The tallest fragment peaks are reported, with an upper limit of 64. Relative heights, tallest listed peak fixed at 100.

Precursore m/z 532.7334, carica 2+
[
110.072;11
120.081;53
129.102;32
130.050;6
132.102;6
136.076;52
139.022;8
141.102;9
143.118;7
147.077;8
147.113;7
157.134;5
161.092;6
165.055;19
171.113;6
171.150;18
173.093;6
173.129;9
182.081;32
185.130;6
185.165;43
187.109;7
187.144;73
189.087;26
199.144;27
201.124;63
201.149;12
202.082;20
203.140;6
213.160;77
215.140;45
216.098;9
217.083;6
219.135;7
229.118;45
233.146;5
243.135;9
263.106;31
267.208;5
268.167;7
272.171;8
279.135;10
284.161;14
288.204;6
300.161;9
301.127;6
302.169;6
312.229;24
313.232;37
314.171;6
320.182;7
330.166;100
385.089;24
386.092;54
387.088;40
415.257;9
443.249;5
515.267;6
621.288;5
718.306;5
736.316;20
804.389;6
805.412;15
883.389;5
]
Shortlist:
1. KAYEEDFY	45%
What each peak is:
ion	m/z
y1	182.08
b5	621.29
b6	736.32
b7	883.39
b6-H2O	718.31
F immonium	120.08
Y immonium	136.08

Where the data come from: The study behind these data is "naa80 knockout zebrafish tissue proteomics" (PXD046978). The origin of the sample is Danio rerio. Recorded for this sample: material: gut; genotype: wild type. Enzymatic digestion was performed using trypsin. Instrument used: Orbitrap Exploris 480. Fragmentation used: HCD.